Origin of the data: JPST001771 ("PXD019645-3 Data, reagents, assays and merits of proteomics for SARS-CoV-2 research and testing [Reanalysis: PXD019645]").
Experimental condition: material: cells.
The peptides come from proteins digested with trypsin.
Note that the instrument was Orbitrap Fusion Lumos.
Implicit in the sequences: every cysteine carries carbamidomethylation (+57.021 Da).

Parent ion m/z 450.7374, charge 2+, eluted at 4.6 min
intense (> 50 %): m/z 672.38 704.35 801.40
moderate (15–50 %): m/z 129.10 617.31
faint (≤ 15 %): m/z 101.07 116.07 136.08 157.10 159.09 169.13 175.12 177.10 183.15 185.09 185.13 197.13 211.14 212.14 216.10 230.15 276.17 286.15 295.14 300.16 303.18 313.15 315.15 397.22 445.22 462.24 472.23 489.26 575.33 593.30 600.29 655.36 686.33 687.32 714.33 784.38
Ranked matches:
- VPSQWQR - high
Mods: none
Calculated monoisotopic mass: 899.4613 Da
Error: -1.2 ppm
Matched intensity: 53%
Interpreted peaks: Q immonium = 101.07; int(PS-CO) = 157.10; W immonium = 159.09; a2 = 169.13; y1 = 175.12; int(PS) = 185.09; b2 = 197.13; int(SQ) = 216.10; y2-NH3 = 286.15; int(PSQ-H2O) = 295.14; y2 = 303.18; int(PSQ) = 313.15; int(QW) = 315.15; y3-NH3 = 472.23; y3 = 489.26; y4-NH3 = 600.29; y4 = 617.31; y5-NH3 = 687.32; y5 = 704.35; y6-NH3 = 784.38; y6 = 801.40